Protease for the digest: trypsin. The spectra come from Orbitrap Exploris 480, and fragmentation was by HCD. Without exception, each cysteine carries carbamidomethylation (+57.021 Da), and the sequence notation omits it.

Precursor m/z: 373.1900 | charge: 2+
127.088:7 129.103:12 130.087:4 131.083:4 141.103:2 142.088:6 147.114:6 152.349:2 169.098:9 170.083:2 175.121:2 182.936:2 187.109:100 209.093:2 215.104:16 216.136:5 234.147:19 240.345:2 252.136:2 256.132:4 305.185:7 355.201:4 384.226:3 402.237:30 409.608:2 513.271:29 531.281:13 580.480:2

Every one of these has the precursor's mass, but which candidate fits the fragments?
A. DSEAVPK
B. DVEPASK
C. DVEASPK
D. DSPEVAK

B, i.e. DVEPASK. The matched b and y ions number 1 for A, 6 for B, 4 for C and 1 for D.

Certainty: secure
Assignments: y1-18 = 129.103, y1-17 = 130.087, int PA-28 = 141.103, y1 = 147.114, int PA = 169.098, a2 = 187.109, b2 = 215.104, y2-18 = 216.136, y2 = 234.147, int PAS = 256.132, y3 = 305.185, y4-18 = 384.226, y4 = 402.237, y5-18 = 513.271, y5 = 531.281